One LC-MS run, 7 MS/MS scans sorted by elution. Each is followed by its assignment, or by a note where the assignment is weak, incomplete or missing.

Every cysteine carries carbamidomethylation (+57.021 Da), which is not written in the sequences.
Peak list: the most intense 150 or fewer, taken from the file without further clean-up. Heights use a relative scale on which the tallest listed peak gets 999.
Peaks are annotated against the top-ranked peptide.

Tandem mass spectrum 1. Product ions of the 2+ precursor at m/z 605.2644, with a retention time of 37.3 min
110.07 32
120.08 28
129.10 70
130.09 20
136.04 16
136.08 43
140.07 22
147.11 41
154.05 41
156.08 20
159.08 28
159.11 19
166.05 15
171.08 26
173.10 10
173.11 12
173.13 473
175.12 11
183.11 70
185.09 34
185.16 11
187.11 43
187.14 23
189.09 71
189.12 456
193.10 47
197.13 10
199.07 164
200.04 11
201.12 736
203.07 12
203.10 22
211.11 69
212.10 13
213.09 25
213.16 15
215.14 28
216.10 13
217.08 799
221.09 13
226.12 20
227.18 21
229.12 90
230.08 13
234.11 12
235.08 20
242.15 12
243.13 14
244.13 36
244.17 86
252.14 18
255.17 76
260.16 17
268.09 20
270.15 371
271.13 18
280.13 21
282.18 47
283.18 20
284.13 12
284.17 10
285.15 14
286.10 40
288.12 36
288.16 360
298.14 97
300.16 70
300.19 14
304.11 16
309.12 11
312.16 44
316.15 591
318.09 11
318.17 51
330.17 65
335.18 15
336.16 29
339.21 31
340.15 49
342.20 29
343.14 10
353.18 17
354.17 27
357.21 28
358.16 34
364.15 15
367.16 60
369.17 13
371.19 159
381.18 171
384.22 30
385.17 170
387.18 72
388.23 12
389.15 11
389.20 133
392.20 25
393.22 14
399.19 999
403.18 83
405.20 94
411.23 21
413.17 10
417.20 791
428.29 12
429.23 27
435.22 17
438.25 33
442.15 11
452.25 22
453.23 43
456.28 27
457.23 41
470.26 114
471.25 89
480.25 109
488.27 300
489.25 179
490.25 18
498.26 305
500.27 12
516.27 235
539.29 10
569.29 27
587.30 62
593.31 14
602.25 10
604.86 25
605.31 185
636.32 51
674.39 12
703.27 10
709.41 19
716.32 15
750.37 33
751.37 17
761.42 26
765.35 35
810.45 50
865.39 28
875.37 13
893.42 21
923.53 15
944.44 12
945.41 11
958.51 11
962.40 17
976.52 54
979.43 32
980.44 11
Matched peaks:
mz,ion
147.11,y1
335.18,y3
392.20,y4
489.25,y5
636.32,y6
750.37,y7
865.39,y8
979.43,y9
129.10,y1-H2O
130.09,y1-NH3
962.40,y9-NH3
213.09,b2-H2O
442.15,b4-H2O
703.27,b6-H2O
203.10,a2
120.08,F immonium
490.25,y5 isotope
751.37,y7 isotope
980.44,y9 isotope
Best match: ETNDNFPGGMK
Chance of being right: 90%
Other contenders: none
Calculated monoisotopic mass: 1208.5132 Da
Explained intensity: 6%
Order taken from the database: E1-T2, G9-M10

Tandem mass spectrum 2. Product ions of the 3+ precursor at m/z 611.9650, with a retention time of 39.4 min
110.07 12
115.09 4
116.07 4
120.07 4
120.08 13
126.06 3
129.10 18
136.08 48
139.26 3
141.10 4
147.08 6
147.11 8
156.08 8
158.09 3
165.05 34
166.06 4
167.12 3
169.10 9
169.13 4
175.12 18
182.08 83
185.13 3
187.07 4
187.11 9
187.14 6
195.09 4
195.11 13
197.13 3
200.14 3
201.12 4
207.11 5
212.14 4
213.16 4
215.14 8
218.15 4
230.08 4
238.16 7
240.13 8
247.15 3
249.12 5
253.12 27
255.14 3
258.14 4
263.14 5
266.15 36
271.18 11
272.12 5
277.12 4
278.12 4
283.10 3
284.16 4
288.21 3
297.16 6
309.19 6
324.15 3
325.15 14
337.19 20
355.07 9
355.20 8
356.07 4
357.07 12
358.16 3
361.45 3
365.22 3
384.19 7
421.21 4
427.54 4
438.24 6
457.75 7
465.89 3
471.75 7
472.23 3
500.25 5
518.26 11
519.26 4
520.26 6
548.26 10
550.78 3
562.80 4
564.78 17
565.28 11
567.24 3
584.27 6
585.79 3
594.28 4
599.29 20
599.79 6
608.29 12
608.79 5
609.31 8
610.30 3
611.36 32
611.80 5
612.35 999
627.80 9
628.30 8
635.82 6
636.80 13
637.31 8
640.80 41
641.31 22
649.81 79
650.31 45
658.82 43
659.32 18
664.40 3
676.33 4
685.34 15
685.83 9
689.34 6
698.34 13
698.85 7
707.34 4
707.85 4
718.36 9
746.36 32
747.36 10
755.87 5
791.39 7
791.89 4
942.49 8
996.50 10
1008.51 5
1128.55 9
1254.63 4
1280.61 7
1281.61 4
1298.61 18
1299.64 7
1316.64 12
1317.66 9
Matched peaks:
mz,ion
182.08,y1
253.12,y2
324.15,y3
421.21,y4
518.26,y5
272.12,b3
472.23,b5
609.31,b6
746.36,b7
942.49,b9
471.75,b9++
500.25,b10++
1128.55,b11
564.78,b11++
608.29,b12++
1316.64,b13
658.82,b13++
707.34,b14++
755.87,b15++
791.39,b16++
599.29,b12-H2O++
1298.61,b13-H2O
649.81,b13-H2O++
698.34,b14-H2O++
129.10,a2
718.36,a7
141.10,PA-CO internal
167.12,PP-CO internal
169.10,PA internal
169.13,PV-CO internal
187.07,GE internal
195.11,PP internal
197.13,PV internal
201.12,VT internal
240.13,PAA internal
266.15,PPA internal
337.19,PPAA internal
110.07,H immonium
136.08,Y immonium
565.28,b11++ isotope
599.79,b12-H2O++ isotope
608.79,b12++ isotope
650.31,b13-H2O++ isotope
659.32,b13++ isotope
747.36,b7 isotope
791.89,b16++ isotope
Best match: VGDVTHHPVGESTPPAAY
Chance of being right: 99%
Other contenders: none
Calculated monoisotopic mass: 1832.8693 Da
Explained intensity: 31%
Order taken from the database: V1-D3, V4-T5, P8-V9

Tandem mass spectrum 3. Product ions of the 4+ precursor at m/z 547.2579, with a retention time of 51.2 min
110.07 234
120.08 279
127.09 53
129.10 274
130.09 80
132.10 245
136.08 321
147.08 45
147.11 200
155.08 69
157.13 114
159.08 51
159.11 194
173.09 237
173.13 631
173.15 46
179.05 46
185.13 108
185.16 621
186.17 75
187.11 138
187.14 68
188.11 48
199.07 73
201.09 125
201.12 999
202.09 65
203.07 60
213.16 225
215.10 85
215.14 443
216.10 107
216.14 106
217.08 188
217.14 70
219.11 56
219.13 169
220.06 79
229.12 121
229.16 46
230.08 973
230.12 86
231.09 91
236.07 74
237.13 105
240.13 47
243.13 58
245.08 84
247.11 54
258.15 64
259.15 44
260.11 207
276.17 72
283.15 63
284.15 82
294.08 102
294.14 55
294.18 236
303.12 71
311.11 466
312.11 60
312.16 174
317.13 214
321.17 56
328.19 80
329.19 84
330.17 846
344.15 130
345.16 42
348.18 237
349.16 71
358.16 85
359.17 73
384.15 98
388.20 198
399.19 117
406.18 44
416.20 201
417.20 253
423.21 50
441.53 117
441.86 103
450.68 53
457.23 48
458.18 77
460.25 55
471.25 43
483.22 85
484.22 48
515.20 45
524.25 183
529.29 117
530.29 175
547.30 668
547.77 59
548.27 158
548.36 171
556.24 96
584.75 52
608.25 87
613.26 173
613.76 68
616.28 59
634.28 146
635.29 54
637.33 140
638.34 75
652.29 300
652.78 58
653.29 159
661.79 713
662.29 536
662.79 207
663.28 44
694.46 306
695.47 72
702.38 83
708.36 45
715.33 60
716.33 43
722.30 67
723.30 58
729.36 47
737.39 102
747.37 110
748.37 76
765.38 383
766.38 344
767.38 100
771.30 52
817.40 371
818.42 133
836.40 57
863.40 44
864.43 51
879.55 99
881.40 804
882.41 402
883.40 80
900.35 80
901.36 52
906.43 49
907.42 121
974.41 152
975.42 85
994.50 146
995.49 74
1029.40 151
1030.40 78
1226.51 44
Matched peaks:
mz,ion
147.11,y1
294.18,y2
715.33,y5
974.41,y8
556.24,y9++
584.75,y10++
613.26,y11++
661.79,y12++
441.53,y12+++
652.29,b6
765.38,b7
129.10,y1-H2O
130.09,y1-NH3
276.17,y2-H2O
349.16,y5-H2O++
900.35,y7-NH3
450.68,y7-NH3++
652.78,y12-H2O++
881.40,y17-H2O++
634.28,b6-H2O
747.37,b7-H2O
737.39,a7
406.18,PGGHG internal
110.07,H immonium
120.08,F immonium
136.08,Y immonium
613.76,y11++ isotope
635.29,b6-H2O isotope
662.29,y12++ isotope
662.79,y12++ 2nd isotope
716.33,y5 isotope
748.37,b7-H2O isotope
766.38,b7 isotope
767.38,b7 2nd isotope
901.36,y7-NH3 isotope
Best match: KYDGSTIVPGGHGSDYEEFK
Chance of being right: 99%
Other contenders: none
Calculated monoisotopic mass: 2184.9964 Da
Explained intensity: 28%
Order taken from the database: K1-T6, G13-D15, Y16-E18

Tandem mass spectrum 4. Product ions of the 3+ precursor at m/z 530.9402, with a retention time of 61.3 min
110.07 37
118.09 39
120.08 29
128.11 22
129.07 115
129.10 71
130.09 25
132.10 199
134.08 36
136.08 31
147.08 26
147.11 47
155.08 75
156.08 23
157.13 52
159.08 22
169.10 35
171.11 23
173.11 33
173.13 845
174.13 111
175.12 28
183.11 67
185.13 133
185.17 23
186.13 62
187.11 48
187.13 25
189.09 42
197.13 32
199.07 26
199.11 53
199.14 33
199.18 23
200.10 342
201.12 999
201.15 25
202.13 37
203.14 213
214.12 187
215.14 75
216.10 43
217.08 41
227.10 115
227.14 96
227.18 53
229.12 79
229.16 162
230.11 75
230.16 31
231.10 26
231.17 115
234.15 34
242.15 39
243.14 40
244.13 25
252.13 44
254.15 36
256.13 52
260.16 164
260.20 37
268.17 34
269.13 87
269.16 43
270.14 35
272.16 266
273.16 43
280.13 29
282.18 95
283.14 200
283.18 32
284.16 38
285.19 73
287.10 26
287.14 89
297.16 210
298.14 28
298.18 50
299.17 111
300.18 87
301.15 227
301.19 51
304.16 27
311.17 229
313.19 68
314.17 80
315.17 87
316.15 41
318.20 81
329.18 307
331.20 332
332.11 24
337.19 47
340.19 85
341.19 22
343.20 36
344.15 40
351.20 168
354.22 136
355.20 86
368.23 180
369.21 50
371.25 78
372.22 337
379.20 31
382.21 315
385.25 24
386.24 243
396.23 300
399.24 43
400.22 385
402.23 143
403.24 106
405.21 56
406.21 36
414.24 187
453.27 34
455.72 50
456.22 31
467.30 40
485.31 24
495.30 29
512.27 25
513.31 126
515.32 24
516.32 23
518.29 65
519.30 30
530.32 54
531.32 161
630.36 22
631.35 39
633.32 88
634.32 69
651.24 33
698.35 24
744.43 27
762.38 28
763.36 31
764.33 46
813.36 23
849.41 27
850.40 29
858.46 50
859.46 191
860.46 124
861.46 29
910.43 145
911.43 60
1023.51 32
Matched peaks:
mz,ion
147.11,y1
260.20,y2
698.35,y6
910.43,y8
455.72,y8++
1023.51,y9
633.32,y11++
229.12,b2
129.10,y1-H2O
130.09,y1-NH3
201.12,a2
298.18,a3
110.07,H immonium
202.13,a2 isotope
456.22,y8++ isotope
911.43,y8 isotope
Best match: VEPEILPDGEHDLK
Chance of being right: 45%
Other contenders: none

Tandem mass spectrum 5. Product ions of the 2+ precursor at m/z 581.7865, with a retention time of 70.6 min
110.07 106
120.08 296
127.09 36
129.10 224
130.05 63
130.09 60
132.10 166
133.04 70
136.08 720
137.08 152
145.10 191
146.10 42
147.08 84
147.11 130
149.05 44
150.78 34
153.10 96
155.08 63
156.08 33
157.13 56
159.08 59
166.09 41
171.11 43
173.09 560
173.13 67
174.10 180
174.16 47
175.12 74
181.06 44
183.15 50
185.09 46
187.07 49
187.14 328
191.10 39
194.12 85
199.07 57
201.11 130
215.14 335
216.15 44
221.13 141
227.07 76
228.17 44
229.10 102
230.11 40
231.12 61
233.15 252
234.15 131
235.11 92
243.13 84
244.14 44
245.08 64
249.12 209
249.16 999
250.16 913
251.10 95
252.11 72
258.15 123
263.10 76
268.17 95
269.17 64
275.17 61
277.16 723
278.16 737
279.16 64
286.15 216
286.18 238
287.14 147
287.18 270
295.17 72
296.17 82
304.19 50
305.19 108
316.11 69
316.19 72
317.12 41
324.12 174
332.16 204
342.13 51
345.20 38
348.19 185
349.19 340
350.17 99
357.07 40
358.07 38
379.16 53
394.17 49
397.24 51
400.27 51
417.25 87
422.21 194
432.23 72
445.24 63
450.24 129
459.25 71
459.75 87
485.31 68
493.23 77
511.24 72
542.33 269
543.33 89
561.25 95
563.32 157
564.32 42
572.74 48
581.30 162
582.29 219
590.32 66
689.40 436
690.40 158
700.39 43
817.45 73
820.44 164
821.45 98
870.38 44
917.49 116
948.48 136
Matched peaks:
mz,ion
147.11,y1
275.17,y2
485.31,y4
542.33,y5
689.40,y6
345.20,y6++
820.44,y7
917.49,y8
459.25,y8++
245.08,b2
342.13,b3
129.10,y1-H2O
130.09,y1-NH3
258.15,y2-NH3
227.07,b2-H2O
324.12,b3-H2O
120.08,F immonium
459.75,y8++ isotope
543.33,y5 isotope
690.40,y6 isotope
821.45,y7 isotope
Best match: EDPMFGPIQK with an M+1 precursor
Chance of being right: 99%
Other contenders: none
Calculated monoisotopic mass: 1160.5536 Da
Explained intensity: 17%
Order taken from the database: E1-D2, P7-I8

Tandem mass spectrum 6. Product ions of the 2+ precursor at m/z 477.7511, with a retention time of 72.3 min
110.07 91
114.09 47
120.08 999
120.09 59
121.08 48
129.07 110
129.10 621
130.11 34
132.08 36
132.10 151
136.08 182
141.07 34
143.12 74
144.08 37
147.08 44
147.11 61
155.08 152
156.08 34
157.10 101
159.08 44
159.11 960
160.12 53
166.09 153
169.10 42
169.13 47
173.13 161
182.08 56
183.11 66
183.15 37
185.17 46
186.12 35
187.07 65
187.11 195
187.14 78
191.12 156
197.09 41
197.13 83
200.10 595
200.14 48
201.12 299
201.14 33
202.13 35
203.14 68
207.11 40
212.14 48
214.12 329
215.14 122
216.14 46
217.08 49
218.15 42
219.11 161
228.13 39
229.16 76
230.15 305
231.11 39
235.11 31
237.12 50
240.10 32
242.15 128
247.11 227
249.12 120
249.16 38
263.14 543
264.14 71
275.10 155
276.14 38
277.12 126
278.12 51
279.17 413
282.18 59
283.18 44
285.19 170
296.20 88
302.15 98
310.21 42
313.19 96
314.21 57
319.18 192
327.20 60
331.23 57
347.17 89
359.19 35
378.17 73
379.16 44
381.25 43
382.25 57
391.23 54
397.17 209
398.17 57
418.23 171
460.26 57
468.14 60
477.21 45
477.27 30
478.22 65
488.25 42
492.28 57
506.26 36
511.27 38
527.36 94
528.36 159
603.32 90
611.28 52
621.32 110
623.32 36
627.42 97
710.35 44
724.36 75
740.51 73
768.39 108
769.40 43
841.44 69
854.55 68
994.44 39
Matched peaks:
mz,ion
166.09,y1
263.14,y2
391.23,y3
492.28,y4
621.32,y5
768.39,y6
187.11,b2
603.32,y5-H2O
169.10,b2-H2O
159.11,a2
327.20,TKP internal
359.19,ETK internal
378.17,FET internal
506.26,FETK internal
120.08,F immonium
121.08,F immonium isotope
160.12,a2 isotope
264.14,y2 isotope
769.40,y6 isotope
Best match: SVFETKPF
Chance of being right: 90%
Other contenders: none
Calculated monoisotopic mass: 953.4858 Da
Explained intensity: 29%
Order taken from the database: S1-V2

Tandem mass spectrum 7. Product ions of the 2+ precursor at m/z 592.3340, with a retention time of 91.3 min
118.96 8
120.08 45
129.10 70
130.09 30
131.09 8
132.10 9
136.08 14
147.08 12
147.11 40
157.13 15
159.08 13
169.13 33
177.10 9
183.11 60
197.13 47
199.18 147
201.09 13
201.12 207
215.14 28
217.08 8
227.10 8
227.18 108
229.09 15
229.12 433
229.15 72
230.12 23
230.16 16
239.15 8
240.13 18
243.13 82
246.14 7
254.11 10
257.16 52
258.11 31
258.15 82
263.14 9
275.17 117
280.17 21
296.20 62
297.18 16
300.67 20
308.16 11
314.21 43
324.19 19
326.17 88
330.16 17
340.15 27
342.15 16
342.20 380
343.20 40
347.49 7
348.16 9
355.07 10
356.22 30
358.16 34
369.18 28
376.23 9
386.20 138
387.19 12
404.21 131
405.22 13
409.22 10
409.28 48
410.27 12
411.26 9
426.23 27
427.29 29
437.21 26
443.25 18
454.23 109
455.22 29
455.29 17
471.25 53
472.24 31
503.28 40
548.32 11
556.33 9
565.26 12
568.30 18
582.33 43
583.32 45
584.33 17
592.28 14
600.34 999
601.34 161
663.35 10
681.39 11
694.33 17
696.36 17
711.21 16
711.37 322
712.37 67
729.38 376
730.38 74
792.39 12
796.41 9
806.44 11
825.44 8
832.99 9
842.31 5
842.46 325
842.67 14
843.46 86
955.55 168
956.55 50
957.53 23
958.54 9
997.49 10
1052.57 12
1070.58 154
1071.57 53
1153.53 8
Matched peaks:
mz,ion
147.11,y1
275.17,y2
404.21,y3
503.28,y4
600.34,y5
300.67,y5++
729.38,y6
842.46,y7
955.55,y8
1070.58,y9
229.12,b2
342.20,b3
455.29,b4
681.39,b6
129.10,y1-H2O
130.09,y1-NH3
257.16,y2-H2O
258.15,y2-NH3
386.20,y3-H2O
387.19,y3-NH3
582.33,y5-H2O
711.37,y6-H2O
825.44,y7-NH3
1052.57,y9-H2O
324.19,b3-H2O
201.12,a2
314.21,a3
427.29,a4
169.13,PV-CO internal
197.13,PV internal
199.18,LL-CO internal
215.14,LE-CO internal
227.10,EP internal
227.18,LL internal
243.13,LE internal
258.11,EQ internal
308.16,EPV-H2O internal
326.17,EPV internal
356.22,LLE internal
454.23,PVEQ internal
455.22,EPVE internal
471.25,DLLE internal
131.09,y1-NH3 isotope
230.12,b2 isotope
405.22,y3 isotope
601.34,y5 isotope
712.37,y6-H2O isotope
730.38,y6 isotope
843.46,y7 isotope
956.55,y8 isotope
1071.57,y9 isotope
Best match: LDLLEPVEQK
Chance of being right: 99%
Other contenders: none
Calculated monoisotopic mass: 1182.6496 Da
Explained intensity: 83%
Order taken from the database: none

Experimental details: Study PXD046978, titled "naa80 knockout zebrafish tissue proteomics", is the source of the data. Source organism: Danio rerio. Zebrafish carrying CRISPR knockout alleles of naa80, the actin N-terminal acetyltransferase, were used to test whether Naa80 acetylates actins in vivo. Skeletal muscle, heart and gut from wild-type, heterozygous and homozygous (two allele) adult fish were analysed by shotgun proteomics to read actin N-terminal acetylation status. Conditions of this sample: material: gut; genotype: wild type. Enzyme: trypsin. Spectra from Orbitrap Exploris 480, fragmentation method HCD.